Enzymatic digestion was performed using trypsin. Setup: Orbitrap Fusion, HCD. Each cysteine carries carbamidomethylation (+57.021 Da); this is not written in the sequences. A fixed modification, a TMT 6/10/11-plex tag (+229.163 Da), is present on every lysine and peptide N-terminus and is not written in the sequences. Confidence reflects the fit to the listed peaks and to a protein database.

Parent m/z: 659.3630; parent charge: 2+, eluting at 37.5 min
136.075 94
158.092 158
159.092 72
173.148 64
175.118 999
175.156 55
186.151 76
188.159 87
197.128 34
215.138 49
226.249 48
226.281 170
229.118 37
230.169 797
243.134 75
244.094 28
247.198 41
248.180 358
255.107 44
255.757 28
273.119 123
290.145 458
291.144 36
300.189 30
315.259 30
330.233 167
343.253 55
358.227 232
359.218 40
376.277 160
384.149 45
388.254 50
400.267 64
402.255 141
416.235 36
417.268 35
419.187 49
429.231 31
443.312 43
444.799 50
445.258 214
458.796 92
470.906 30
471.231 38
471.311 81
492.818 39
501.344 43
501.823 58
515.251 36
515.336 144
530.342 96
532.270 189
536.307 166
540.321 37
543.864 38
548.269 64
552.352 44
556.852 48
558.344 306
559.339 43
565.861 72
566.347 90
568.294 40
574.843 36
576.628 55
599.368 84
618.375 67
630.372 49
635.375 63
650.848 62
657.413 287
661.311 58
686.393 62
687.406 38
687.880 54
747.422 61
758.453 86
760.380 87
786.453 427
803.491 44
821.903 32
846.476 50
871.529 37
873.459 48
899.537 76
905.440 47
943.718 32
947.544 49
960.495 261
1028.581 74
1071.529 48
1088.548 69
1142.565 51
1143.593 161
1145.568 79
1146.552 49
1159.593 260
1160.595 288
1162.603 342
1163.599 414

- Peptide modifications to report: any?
  Modifications to report: none.

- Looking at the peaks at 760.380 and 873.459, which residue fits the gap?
  The difference is 113.079, which corresponds to leucine or isoleucine (L/I), residue mass 113.084.

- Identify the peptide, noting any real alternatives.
  QSLVELEDR [0.99]

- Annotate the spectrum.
  175.118  y1
230.169  cleaved tag
290.145  y2
786.453  b5
558.344  b3
657.413  b4
960.495  y8
358.227  b1
445.258  b2
532.270  y4
330.233  a1
158.092  y1-NH3
273.119  y2-NH3
530.342  a3
760.380  y6
758.453  a5
899.537  b6
243.134  internal EL
1028.581  b7
650.848  prec-NH3^2
661.311  y5
419.187  y3
215.138  internal EL-CO
873.459  y7
229.118  internal VE
417.268  a2
429.231  internal SLVE
300.189  internal SLV

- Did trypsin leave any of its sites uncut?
  It has none.

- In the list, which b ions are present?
  b1, b2, b3, b4, b5, b6 and b7.

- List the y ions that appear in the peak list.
  y1, y2, y3, y4, y5, y6, y7 and y8.